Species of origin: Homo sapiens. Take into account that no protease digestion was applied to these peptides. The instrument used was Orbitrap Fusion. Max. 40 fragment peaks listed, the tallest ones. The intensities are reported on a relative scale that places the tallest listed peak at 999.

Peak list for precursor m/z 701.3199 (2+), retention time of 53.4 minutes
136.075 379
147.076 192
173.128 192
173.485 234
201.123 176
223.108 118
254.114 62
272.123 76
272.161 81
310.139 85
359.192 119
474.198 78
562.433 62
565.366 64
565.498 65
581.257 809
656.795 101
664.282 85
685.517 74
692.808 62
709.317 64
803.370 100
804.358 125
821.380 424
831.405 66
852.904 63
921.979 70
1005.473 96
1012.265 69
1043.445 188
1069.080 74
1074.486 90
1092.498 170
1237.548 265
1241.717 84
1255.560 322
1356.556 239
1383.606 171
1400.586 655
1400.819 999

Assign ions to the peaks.
147.076 is y2; 310.139 is y3; 581.257 is y6; 709.317 is y7; 1043.445 is y10; 201.123 is b2; 272.161 is b3; 359.192 is b4; 821.380 is b8; 1005.473 is b10; 1092.498 is b11; 1255.560 is b12; 803.370 is b8-H2O; 804.358 is b8-NH3; 1074.486 is b11-H2O; 1237.548 is b12-H2O; 173.128 is a2; 692.808 is p-NH3(2+); 254.114 is internal PSS-H2O; 272.123 is internal PSS; 136.075 is imm. Y

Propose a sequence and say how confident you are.
1. SLASYGNQPSSYGA 99%

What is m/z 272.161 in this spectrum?
Peak m/z 272.161 -> b3: the first 3 residues (SLA), charge 1+.

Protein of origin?
RNA-binding protein 14 (RBM14, Q96PK6), residues 337 to 350.